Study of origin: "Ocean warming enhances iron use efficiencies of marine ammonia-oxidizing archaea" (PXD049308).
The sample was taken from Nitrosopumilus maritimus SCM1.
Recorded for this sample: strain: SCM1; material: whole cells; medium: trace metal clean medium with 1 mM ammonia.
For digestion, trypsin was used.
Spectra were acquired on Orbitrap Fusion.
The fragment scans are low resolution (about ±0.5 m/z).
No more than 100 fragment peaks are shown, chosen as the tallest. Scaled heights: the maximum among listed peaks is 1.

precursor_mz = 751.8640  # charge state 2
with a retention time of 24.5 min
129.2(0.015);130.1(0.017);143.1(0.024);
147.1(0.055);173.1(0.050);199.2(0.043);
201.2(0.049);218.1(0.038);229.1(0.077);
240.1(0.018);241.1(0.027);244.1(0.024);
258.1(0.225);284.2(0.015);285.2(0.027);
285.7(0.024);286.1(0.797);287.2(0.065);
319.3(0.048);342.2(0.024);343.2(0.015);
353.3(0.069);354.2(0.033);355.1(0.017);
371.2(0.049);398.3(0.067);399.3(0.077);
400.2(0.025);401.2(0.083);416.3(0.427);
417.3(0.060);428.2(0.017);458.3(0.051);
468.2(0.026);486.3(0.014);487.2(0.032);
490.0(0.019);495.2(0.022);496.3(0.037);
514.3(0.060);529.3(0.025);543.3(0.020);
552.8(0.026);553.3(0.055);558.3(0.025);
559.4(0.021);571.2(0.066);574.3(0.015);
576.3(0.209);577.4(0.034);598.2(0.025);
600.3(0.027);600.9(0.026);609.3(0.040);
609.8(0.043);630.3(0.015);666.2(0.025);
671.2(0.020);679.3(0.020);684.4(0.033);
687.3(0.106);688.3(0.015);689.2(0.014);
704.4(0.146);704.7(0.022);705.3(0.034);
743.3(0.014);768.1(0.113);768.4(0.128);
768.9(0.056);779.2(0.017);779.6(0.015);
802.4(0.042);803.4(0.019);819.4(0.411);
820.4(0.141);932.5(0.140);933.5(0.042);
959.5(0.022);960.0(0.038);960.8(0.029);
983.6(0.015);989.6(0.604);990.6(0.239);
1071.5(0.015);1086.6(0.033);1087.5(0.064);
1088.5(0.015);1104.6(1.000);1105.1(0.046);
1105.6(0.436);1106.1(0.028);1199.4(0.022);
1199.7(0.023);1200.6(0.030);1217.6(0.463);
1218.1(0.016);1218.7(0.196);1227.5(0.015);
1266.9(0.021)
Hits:
#1 DGIIDGLDQC(cam)PTAK | 0.99
Theoretical neutral mass: 1501.7083 Da
Share of listed intensity explained: 70%
Bond coverage: 12 of 13
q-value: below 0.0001
Protein: AAA ATPase containing von Willebrand factor type A (VWA) domain (Nmar_1528, A9A4X0)
Precursor neutral mass: 1501.713 Da
Peak labels: 147.1 y1 | 173.1 b2 | 201.2 y2-NH3 | 218.1 y2 | 258.1 a3 | 286.1 b3 | 319.3 y3 | 371.2 a4 | 398.3 y4-H2O | 401.2 y7-H2O^2 | 416.3 y4 | 417.3 y4+i | 496.3 b5-H2O | 514.3 b5 | 543.3 a6 | 552.8 y10^2 | 553.3 b6-H2O | 558.3 y5-H2O | 576.3 y5 | 577.4 y5+i | 609.3 y11^2 | 684.4 b7 | 687.3 y6-NH3 | 688.3 y6-NH3+i | 704.4 y6 | 802.4 y7-NH3 | 803.4 y7-NH3+i | 819.4 y7 | 820.4 y7+i | 932.5 y8 | 933.5 y8+i | 989.6 y9 | 990.6 y9+i | 1086.6 y10-H2O | 1104.6 y10 | 1200.6 y11-NH3 | 1217.6 y11